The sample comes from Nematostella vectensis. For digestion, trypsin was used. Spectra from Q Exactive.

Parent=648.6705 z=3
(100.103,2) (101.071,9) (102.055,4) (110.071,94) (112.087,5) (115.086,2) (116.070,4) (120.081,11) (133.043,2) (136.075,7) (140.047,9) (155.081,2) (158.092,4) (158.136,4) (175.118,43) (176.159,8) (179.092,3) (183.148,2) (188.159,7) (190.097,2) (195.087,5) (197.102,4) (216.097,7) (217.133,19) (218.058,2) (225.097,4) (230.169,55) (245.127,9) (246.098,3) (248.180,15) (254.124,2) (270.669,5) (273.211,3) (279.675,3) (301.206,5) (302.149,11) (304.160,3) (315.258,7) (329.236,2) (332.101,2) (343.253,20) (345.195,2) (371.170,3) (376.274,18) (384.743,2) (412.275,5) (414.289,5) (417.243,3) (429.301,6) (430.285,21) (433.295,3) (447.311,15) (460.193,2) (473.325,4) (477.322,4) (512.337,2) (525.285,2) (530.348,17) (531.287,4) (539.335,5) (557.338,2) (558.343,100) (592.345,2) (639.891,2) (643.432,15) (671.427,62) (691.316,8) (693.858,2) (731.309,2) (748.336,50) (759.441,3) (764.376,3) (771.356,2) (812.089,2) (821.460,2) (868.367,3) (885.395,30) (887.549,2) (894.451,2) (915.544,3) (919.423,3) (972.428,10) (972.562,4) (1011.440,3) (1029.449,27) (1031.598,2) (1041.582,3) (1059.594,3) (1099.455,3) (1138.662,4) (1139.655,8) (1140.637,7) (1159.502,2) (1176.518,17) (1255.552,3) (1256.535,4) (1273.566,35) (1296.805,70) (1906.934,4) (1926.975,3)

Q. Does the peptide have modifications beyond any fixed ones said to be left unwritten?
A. Reportable modification: yes; a TMT 6/10/11-plex tag on the N-terminus and carbamidomethylation on C11.

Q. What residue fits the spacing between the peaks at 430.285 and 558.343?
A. Subtraction gives 128.058, which matches the residue mass of glutamine (Q) (128.059).

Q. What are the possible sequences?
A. (tmt)-LSQIPFGSHGC(cam)NLER
Certainty: 99%

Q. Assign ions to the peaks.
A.
- 175.118: y1
- 304.160: y2
- 417.243: y3
- 531.287: y4
- 691.316: y5
- 748.336: y6
- 885.395: y7
- 972.428: y8
- 1029.449: y9
- 1176.518: y10
- 1273.566: y11
- 343.253: b1
- 430.285: b2
- 558.343: b3
- 671.427: b4
- 915.544: b6
- 972.562: b7
- 1059.594: b8
- 764.376: b12++
- 158.092: y1-NH3
- 731.309: y6-NH3
- 868.367: y7-NH3
- 1011.440: y9-H2O
- 1255.552: y11-H2O
- 1256.535: y11-NH3
- 412.275: b2-H2O
- 1041.582: b8-H2O
- 315.258: a1
- 530.348: a3
- 643.432: a4
- 887.549: a6
- 1031.598: a8
- 195.087: internal HG
- 197.102: internal SH-CO
- 216.097: internal SQ
- 217.133: internal PF-CO
- 218.058: internal GC(cam)
- 225.097: internal SH
- 245.127: internal PF
- 302.149: internal PFG
- 332.101: internal GC(cam)N
- 101.071: Q immonium
- 102.055: E immonium
- 110.071: H immonium
- 112.087: R-NH3 immonium
- 120.081: F immonium
- 133.043: C(cam) immonium
- 230.169: cleaved tag

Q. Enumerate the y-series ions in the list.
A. y1, y2, y3, y4, y5, y6, y7, y8, y9, y10 and y11.

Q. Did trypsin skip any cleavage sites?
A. No.